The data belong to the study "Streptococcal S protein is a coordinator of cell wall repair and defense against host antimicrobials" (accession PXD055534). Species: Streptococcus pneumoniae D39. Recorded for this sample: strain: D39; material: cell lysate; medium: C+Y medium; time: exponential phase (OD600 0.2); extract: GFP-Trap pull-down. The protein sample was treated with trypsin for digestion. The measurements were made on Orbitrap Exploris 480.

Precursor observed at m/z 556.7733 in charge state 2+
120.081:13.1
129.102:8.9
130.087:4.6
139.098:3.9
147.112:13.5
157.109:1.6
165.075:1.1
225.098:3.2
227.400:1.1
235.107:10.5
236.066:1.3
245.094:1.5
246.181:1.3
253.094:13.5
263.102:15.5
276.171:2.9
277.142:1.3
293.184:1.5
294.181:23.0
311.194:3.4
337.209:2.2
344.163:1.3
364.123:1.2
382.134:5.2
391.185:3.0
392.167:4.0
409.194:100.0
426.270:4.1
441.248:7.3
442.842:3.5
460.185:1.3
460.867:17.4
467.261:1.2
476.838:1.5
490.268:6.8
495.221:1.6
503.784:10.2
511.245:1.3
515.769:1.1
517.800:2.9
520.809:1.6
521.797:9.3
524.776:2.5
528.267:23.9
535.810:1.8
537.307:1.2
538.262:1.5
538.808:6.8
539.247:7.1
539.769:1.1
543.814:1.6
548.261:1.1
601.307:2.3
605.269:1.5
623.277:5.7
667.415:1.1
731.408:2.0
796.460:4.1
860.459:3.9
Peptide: DHELQPM(+15.99)VK
ID confidence: confident, 99%
Modified residues: oxidation on M7
Share of listed intensity explained: 23%
Protein match: DegV domain-containing protein SP_1112 (SP_1112, Q97QT7)
Protein positions: 193-201
Protein's organism: Streptococcus pneumoniae
Measured neutral mass: 1111.532 Da
Residues the ladder does not order: D1-H2, P6-M7
Identified fragments:
253.094: b2
147.112: y1
129.102: y1-H2O
490.268: y4
623.277: b5
382.134: b3
130.087: y1-NH3
426.270: y4-CH4SO
796.460: y7-CH4SO
860.459: y7
225.098: a2
524.776: precursor-CH4SO²⁺
601.307: y5-NH3
731.408: y6
495.221: b4
605.269: b5-H2O
246.181: y2
364.123: b3-H2O
667.415: y6-CH4SO
548.261: precursor-NH3²⁺